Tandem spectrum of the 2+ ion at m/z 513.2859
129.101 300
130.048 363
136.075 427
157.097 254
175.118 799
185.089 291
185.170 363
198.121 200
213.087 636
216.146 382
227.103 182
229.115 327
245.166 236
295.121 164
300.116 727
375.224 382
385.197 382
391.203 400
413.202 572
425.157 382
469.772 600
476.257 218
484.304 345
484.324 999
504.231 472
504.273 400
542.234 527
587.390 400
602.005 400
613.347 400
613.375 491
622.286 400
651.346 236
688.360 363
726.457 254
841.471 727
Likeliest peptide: SPDLEPVLR
How sure: near certain
Formula: C45H76N12O15 | Monoisotopic mass: 1024.5553 Da | Precursor error: +1.9 ppm | Cleavages seen: 6 of 8 | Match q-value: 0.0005 | Neutral mass: 1024.557 Da | Order not shown by the fragments: P6-L8
Ion assignments:
| m/z | ion |
|---|---|
| 484.32 | y4 |
| 175.12 | y1 |
| 300.12 | b3 |
| 841.47 | y7 |
| 213.09 | int PD |
| 469.77 | y8++ |
| 413.20 | b4 |
| 613.38 | y5 |
| 504.27 | parent-H2O++ |
| 185.09 | b2 |
| 157.10 | a2 |
| 726.46 | y6 |
| 227.10 | int EP |

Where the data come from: The proteins underwent trypsin digestion. How were the ions fragmented? By HCD.